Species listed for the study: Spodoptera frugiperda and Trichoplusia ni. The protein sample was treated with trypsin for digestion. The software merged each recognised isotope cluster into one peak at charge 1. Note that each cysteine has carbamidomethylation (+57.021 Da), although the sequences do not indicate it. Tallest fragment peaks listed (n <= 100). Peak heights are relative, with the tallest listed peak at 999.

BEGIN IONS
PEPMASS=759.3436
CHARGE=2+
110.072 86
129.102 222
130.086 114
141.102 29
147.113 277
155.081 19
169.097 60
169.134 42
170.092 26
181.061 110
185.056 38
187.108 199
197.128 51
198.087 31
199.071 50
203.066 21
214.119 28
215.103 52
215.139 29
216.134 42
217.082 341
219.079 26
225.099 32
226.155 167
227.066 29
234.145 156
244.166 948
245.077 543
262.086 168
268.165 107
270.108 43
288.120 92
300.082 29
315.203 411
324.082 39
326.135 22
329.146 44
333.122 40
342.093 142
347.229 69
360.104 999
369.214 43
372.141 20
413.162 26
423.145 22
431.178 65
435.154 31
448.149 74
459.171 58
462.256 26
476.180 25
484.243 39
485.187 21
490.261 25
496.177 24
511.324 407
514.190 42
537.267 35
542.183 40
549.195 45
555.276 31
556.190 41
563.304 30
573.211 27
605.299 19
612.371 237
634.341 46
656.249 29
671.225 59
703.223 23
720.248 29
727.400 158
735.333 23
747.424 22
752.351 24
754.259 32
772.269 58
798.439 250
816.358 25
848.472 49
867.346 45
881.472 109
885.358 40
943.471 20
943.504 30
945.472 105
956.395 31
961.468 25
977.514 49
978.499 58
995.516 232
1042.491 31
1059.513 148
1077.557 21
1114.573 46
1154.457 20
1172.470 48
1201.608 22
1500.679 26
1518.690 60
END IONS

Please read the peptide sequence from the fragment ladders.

For the precursor at m/z 759.3436 in charge state 2+, the neutral mass is 1516.673 Da.

y ions, from the C-terminus, starting at water plus a proton (19.018):
y1 147.113: +128.095 = K
y2 244.166: +97.053 = P
y3 315.203: +71.037 = A
y5 511.324: +196.121 = perhaps P + V (order unknown)
y6 612.371: +101.047 = T
y7 727.400: +115.029 = D
y8 798.439: +71.039 = A
y9 945.472: +147.033 = M(+15.99)
y10 1059.513: +114.041 = N
End of the y ladder to MH+: 458.17 = an open gap

b ions in order from the N-terminus, measured from a proton (1.007):
b2 245.077: +244.070 = perhaps D + E, or M(+15.99) + P (order unknown)
b3 360.104: +115.027 = D
b4 459.171: +99.067 = V
b5 573.211: +114.040 = N
b6 720.248: +147.037 = M(+15.99)

Together the steps give (244.070 Da)DVNM(+15.99)ADT(196.121 Da)APK, with each open stretch written as its mass.

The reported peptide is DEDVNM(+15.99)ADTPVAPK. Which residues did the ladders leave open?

- DE: calculated 244.070, observed 244.070
- PV: calculated 196.121, observed 196.121
The peptide's calculated mass is 1516.672 Da.

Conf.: high, 99%
Marked peaks:
y1: 147.113
y2: 244.166
y3: 315.203
y5: 511.324
y6: 612.371
y7: 727.400
y8: 798.439
y9: 945.472
y10: 1059.513
b2: 245.077
b3: 360.104
b4: 459.171
b5: 573.211
b6: 720.248
y1-H2O: 129.102
y1-NH3: 130.086
y2-H2O: 226.155
y9-CH4SO: 881.472
y10-CH4SO: 995.516
y10-NH3: 1042.491
b2-H2O: 227.066
b3-H2O: 342.093
b5-NH3: 556.190
b6-CH4SO: 656.249
b6-NH3: 703.223
a2: 217.082
a4: 431.178
int AP-CO: 141.102
int AP: 169.097
int PV-CO: 169.134
int DV-CO: 187.108
int PV: 197.128
int VN: 214.119
int DV: 215.103
int M(+15.99)A: 219.079
int NM(+15.99): 262.086
int PVA: 268.165
int ADT-H2O: 270.108
int ADT: 288.120
int DVN: 329.146
int NM(+15.99)A: 333.122
int TPVA: 369.214
int M(+15.99)ADT: 435.154
int NM(+15.99)AD: 448.149
int DVNM(+15.99): 476.180